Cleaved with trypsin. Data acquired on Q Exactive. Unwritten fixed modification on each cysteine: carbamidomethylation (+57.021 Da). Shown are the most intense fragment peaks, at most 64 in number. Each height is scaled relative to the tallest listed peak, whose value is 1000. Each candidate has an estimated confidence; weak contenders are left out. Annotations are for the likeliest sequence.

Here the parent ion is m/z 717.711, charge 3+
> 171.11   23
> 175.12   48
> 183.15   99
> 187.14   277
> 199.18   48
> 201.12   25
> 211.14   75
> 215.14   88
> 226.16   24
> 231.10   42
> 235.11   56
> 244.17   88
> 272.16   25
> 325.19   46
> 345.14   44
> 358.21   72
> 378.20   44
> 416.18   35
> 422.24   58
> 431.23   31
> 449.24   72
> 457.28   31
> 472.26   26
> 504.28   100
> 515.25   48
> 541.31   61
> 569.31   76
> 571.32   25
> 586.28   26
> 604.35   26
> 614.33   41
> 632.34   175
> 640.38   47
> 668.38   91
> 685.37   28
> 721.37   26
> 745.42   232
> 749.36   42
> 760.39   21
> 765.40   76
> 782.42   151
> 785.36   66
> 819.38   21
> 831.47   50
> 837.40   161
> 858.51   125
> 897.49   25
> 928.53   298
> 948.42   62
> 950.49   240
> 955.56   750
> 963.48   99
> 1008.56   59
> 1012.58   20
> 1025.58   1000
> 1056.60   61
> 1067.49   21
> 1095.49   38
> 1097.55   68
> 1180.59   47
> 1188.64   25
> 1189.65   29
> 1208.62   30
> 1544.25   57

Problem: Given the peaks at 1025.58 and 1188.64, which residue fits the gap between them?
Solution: The separation is 163.06, consistent with tyrosine (Y) at residue mass 163.06.

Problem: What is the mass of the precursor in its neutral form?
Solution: The value is 2150.111 Da, the product of (m/z − 1.00728) and 3.

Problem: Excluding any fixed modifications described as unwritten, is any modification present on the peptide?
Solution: No.

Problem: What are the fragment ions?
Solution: 244.17 [y2], 358.21 [y3], 457.28 [y4], 604.35 [y5], 831.47 [y7], 928.53 [y8], 1025.58 [y9], 1188.64 [y10], 215.14 [b2], 378.20 [b3], 449.24 [b4], 963.48 [b9], 226.16 [y2-H2O], 1008.56 [y9-NH3], 431.23 [b4-H2O], 760.39 [b7-H2O], 187.14 [a2], 272.16 [int. AVT], 325.19 [int. PLN], 345.14 [int. TEN], 416.18 [int. TENA], 422.24 [int. PPLN], 472.26 [int. PLNF], 569.31 [int. PPLNF], 571.32 [int. PLNFV], 668.38 [int. PPLNFV], 685.37 [int. PLNFVN], 1189.65 [y10 iso1]

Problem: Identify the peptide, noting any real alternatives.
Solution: TIYAVTENAYPPLNFVNPK, 99%
Likely interfering peptide: KSVYETEIFTPLIQTVER/3 at m/z 718.39, with 175.12 [y1], 504.28 [y4], 632.34 [y5], 745.42 [y6], 837.40 [b7], 858.51 [y7], 950.49 [b8], 955.56 [y8], 1056.60 [y9], 1097.55 [b9]